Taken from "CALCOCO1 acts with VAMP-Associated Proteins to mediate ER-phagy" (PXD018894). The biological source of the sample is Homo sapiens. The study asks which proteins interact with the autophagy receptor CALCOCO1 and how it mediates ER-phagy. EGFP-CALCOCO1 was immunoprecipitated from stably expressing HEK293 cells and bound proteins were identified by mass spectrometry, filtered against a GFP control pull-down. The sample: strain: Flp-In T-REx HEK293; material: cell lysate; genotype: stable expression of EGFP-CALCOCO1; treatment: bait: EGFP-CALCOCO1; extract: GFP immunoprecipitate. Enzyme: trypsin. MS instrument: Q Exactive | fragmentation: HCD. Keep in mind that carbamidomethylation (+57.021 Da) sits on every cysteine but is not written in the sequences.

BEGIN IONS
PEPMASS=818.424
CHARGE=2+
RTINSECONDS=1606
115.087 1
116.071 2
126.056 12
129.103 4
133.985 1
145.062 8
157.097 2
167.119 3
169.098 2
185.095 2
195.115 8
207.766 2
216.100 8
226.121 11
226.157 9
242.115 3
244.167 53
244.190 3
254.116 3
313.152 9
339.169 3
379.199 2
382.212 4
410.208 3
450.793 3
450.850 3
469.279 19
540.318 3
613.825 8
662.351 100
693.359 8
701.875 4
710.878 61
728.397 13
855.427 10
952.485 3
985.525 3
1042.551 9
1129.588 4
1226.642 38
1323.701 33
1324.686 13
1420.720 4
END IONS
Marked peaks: 244.167 y2 | 469.279 y4 | 540.318 y5 | 728.397 y7 | 1042.551 y11 | 1129.588 y12 | 1226.642 y13 | 613.825 y13^2+ | 1323.701 y14 | 662.351 y14^2+ | 710.878 y15^2+ | 145.062 b2 | 216.100 b3 | 313.152 b4 | 410.208 b5 | 129.103 y1-18 | 226.157 y2-18 | 701.875 y15-18^2+ | 382.212 a5 | 157.097 int. PS-28 | 167.119 int. PP-28 | 169.098 int. AP | 185.095 int. PS | 195.115 int. PP | 226.121 int. PQ | 242.115 int. PSG | 339.169 int. PPSG | 379.199 int. PPPS
Best hit: SGAPPPSGSAVSTAPQPK (confidence 0.99)
Mods: none
Theoretical neutral mass: 1634.8264 Da
Bond coverage: 10 of 17
From protein: SRSF protein kinase 1 (SRPK1, Q96SB4)
Position in protein: 241-258
Species: Homo sapiens